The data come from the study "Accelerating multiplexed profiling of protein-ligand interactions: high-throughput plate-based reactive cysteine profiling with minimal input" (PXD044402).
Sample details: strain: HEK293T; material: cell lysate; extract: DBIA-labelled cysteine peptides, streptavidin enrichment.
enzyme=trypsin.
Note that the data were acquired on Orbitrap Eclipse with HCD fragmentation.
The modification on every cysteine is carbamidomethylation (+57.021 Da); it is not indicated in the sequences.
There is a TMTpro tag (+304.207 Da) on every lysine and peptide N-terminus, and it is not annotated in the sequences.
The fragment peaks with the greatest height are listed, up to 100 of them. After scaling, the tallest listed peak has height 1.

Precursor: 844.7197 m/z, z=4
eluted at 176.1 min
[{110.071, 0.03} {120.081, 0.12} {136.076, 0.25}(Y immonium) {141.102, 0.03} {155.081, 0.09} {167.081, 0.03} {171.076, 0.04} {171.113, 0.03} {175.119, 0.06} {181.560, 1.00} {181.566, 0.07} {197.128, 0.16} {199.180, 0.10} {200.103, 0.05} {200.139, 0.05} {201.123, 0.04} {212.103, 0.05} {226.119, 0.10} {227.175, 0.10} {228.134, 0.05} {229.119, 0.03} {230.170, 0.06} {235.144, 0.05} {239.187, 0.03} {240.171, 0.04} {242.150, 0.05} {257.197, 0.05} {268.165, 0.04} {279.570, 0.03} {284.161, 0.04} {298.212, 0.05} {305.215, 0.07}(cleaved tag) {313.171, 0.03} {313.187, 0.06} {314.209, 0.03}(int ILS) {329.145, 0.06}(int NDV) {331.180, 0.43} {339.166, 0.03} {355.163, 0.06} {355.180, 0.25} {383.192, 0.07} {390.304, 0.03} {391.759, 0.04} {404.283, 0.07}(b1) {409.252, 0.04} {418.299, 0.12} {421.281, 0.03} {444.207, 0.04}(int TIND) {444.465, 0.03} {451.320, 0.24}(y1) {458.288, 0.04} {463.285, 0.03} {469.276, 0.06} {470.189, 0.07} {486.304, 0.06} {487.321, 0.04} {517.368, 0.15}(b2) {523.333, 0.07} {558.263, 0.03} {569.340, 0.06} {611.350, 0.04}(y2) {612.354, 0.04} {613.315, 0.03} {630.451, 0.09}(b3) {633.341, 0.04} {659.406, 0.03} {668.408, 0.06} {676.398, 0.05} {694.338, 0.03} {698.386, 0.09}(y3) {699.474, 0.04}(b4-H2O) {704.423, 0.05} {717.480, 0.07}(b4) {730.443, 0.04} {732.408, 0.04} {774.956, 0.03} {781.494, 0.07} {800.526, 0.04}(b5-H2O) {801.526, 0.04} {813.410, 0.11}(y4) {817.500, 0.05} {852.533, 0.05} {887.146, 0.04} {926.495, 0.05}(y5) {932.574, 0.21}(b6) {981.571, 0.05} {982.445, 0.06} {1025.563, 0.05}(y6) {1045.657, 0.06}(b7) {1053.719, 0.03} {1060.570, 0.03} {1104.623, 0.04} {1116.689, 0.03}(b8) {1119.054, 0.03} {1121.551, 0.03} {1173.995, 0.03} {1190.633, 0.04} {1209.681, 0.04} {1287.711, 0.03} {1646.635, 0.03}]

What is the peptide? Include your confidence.
VILSTNIAETSITINDVVYVIDSCK
Estimated confidence: 0.99
Other contenders: -

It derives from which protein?
ATP-dependent RNA helicase A (DHX9, Q08211), residues 709 to 733.

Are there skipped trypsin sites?
The peptide contains none.

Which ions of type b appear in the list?
b1, b2, b3, b4, b6, b7 and b8.

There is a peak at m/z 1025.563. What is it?
m/z 1025.563 corresponds to y6, i.e. the last 6 residues (VIDSCK), charge 1+.